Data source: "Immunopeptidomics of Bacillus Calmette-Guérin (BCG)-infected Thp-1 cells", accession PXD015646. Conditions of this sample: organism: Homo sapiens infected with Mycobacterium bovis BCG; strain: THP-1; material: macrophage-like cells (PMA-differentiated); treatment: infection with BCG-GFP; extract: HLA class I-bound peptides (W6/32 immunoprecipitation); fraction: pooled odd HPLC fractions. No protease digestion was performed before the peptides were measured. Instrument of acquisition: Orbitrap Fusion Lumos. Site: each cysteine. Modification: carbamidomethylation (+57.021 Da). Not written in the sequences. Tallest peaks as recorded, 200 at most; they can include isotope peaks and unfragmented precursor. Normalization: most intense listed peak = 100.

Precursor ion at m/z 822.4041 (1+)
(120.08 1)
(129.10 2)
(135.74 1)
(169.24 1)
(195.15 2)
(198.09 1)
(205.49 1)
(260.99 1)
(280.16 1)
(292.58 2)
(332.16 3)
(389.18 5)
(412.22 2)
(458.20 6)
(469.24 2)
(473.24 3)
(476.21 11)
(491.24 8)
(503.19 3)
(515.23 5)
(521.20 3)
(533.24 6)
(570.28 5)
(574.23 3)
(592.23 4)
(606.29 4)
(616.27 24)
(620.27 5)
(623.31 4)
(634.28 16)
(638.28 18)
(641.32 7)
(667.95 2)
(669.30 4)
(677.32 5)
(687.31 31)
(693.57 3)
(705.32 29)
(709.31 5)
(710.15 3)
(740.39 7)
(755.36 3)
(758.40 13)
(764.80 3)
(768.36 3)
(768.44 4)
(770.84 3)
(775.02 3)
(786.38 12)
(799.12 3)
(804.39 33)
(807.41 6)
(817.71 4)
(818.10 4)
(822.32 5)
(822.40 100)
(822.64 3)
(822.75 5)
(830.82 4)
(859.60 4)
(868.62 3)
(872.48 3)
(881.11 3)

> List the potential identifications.
IAM[+15.9949]GSGTAV [99%]

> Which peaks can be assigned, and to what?
332.16 is b3+ | 389.18 is b4+ | 412.22 is b5-CH4SO+ | 458.20 is b5-H2O+ | 469.24 is b6-CH4SO+ | 473.24 is y6-H2O+ | 476.21 is b5+ | 491.24 is y6+ | 515.23 is b6-H2O+ | 533.24 is b6+ | 570.28 is b7-CH4SO+ | 606.29 is a7+ | 616.27 is b7-H2O+ | 620.27 is y7-H2O+ | 634.28 is b7+ | 638.28 is y7+ | 641.32 is b8-CH4SO+ | 677.32 is a8+ | 687.31 is b8-H2O+ | 705.32 is b8+ | 709.31 is y8+ | 758.40 is precursor-CH4SO+ | 804.39 is precursor-H2O+ | 822.40 is precursor+

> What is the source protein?
Sarcoplasmic/endoplasmic reticulum calcium ATPase 1 (ATP2A1, O14983, Homo sapiens), residues 718 to 726 (shared; other genes: 2).

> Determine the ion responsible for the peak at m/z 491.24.
Ion: y6+. m/z: 491.24. Corresponds to the last 6 residues (GSGTAV), charge 1+.